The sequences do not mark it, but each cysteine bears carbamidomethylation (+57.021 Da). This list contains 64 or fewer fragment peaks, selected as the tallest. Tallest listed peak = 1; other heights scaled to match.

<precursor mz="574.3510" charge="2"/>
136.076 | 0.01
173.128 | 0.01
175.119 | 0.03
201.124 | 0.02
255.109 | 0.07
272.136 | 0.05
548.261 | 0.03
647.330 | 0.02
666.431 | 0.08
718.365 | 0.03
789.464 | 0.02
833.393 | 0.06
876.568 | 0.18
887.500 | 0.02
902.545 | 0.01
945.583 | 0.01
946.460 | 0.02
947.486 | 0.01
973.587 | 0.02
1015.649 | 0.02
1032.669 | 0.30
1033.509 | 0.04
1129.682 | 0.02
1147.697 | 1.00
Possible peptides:
1. DRPLPPLLAR: near certain, 99%
Molecular formula: C52H90N16O13
Cleavages seen: 6 of 9
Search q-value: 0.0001
Observed mass: 1146.687 Da
Annotation:
136.076 | 0.01 "unassigned"
173.128 | 0.01 "unassigned"
175.119 | 0.03 "y1"
201.124 | 0.02 "unassigned"
255.109 | 0.07 "b2-NH3"
272.136 | 0.05 "b2"
548.261 | 0.03 "unassigned"
647.330 | 0.02 "unassigned"
666.431 | 0.08 "y6"
718.365 | 0.03 "unassigned"
789.464 | 0.02 "b7"
833.393 | 0.06 "unassigned"
876.568 | 0.18 "y8"
887.500 | 0.02 "unassigned"
902.545 | 0.01 "b8"
945.583 | 0.01 "unassigned"
946.460 | 0.02 "unassigned"
947.486 | 0.01 "unassigned"
973.587 | 0.02 "b9"
1015.649 | 0.02 "y9-NH3"
1032.669 | 0.30 "y9"
1033.509 | 0.04 "unassigned"
1129.682 | 0.02 "unassigned"
1147.697 | 1.00 "parent"

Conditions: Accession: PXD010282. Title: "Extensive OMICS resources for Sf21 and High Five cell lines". The study covers Spodoptera frugiperda and Trichoplusia ni. The sample: strain: High Five; material: cells; extract: tryptic peptides, high pH reversed-phase prefractionated; method: MaxQuant Andromeda peak list, HCD FTMS. Digest: trypsin. The peak lists were processed by MaxQuant, which moves fragments of known charge to their 1+ m/z.